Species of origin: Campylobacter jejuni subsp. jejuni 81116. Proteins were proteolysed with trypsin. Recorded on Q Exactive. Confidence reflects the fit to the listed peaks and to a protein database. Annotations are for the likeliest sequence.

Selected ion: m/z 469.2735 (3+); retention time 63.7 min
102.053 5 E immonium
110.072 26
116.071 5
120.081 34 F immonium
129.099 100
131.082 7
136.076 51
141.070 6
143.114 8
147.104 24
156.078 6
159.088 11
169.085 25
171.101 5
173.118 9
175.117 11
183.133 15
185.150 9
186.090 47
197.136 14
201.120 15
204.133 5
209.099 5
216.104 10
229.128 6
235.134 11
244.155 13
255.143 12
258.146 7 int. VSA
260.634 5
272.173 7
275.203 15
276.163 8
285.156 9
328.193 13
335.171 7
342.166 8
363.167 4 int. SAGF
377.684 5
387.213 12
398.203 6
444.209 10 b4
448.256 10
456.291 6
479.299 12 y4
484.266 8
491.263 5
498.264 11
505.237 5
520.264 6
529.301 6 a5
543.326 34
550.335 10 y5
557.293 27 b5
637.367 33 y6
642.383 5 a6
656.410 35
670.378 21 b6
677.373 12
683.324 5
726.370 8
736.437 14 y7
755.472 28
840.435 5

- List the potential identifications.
  KAEDLLVSAGFKK
Posterior probability: 0.99

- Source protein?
  ABC transporter substrate-binding protein (CNS02_01655, A0A5T1AYS2), residues 323 to 335; it is shared, with other genes numbering 34.

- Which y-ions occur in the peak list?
  y4, y5, y6 and y7.